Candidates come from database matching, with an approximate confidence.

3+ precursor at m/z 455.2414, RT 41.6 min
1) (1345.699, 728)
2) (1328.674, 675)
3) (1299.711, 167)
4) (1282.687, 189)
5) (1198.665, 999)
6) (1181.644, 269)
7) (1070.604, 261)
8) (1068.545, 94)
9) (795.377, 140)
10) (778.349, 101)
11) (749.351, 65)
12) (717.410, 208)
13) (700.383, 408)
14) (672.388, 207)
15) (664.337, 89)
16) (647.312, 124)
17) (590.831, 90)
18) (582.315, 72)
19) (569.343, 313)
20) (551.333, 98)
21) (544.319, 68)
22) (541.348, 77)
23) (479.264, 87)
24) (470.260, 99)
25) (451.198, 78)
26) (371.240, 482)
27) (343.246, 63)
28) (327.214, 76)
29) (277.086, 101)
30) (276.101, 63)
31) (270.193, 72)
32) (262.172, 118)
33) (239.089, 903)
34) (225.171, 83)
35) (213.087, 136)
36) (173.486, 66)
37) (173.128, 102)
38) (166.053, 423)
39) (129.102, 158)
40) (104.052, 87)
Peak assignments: 166.053 y1 +M[+15.9949], 664.337 y5, 795.377 y6 +M, 270.193 b2 +RI, 371.240 b3 +T, 569.343 b5 +PT, 700.383 b6 +M, 479.264 b8++ +KE, 1070.604 b9 +L, 1198.665 b10 +Q, 276.101 y2-H2O, 277.086 y2-NH3, 647.312 y5-NH3, 778.349 y6-NH3, 551.333 b5-H2O, 470.260 b8-H2O++, 1181.644 b10-NH3, 590.831 b10-H2O++, 343.246 a3, 541.348 a5, 672.388 a6, 104.052 imm. M
Ranked matches:
- RITPTMKELQM[+15.9949]	99%
Precursor mass error: +1.8 ppm; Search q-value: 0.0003; Order not fixed by the main ion series: R1-I2, P4-T5, K7-E8

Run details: The sample originates from Homo sapiens. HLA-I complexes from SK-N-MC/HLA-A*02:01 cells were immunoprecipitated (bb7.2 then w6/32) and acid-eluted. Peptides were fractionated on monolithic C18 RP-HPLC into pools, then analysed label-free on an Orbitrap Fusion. Sample details: run type: fraction series; strain: SK-N-MC expressing HLA-A*02:01; material: cells; health: Ewing sarcoma; treatment: untreated; extract: HLA class I peptides (bb7.2 immunoprecipitation); fraction: 10. Protease treatment was omitted before the peptides were measured. The experiment used Orbitrap Fusion as its mass spectrometer.